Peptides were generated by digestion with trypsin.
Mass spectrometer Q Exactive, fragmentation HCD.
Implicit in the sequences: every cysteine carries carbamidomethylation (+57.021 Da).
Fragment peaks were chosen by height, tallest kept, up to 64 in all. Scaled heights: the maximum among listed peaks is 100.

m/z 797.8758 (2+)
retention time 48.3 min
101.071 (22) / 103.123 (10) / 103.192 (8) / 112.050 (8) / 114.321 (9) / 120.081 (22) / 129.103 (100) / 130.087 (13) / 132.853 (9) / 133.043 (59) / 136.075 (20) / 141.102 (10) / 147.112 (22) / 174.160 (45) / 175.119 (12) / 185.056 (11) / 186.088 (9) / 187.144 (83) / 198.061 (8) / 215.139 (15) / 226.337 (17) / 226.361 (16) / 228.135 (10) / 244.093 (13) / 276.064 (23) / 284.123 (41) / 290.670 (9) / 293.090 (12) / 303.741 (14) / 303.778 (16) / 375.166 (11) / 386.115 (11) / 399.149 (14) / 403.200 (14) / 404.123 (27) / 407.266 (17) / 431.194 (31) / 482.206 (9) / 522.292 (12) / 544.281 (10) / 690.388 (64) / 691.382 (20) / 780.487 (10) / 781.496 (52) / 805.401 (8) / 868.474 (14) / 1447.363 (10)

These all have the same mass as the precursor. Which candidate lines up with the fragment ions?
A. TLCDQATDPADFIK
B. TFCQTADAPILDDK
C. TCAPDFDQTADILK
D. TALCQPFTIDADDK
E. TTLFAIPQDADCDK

The answer is TLCDQATDPADFIK, option A. How many b and y ions does each candidate match? 7 for A, 1 for B, 1 for C, 1 for D and 1 for E.

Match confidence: 99%
Assignments:
| m/z | ion |
|---|---|
| 101.071 | Q immonium |
| 120.081 | F immonium |
| 129.103 | y1-18 |
| 130.087 | y1-17 |
| 133.043 | C(cam) immonium |
| 147.112 | y1 |
| 187.144 | a2 |
| 215.139 | b2 |
| 284.123 | internal DPA |
| 375.166 | b3 |
| 399.149 | internal DPAD |
| 404.123 | internal CDQ |
| 407.266 | y3 |
| 431.194 | internal PADF |
| 522.292 | y4 |
| 544.281 | y10-18^2 |
| 690.388 | y6 |
| 805.401 | y7 |